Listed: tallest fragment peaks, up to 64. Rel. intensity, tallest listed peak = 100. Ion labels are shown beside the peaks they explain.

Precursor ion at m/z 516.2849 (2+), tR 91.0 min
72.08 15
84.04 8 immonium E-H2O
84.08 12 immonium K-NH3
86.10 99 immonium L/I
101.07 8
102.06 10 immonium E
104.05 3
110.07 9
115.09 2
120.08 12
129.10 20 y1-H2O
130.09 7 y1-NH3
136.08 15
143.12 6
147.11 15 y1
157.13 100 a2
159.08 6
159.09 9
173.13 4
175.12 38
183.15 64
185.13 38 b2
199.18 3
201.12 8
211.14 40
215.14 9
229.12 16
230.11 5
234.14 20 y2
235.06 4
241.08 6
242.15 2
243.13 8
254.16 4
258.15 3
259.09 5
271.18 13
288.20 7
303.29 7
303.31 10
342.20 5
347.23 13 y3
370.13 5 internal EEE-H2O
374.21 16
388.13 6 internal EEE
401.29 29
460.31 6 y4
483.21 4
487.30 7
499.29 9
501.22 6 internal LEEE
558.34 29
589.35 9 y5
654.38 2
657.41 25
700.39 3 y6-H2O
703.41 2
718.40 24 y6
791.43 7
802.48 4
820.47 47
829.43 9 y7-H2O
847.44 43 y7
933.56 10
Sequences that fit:
- ALEEELLSK - almost certain
Modified residues: none
Molecular formula: C45H78N10O17
Monoisotopic mass: 1030.5546 Da
Precursor error: +0.6 ppm
Intensity explained: 46%
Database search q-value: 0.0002
Precursor neutral mass: 1030.555 Da
Order not shown by the fragments: A1-L2

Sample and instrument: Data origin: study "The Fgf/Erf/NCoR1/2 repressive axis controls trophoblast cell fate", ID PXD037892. Organism: Mus musculus. The proteins were cleaved with trypsin. Fragmentation was done with HCD.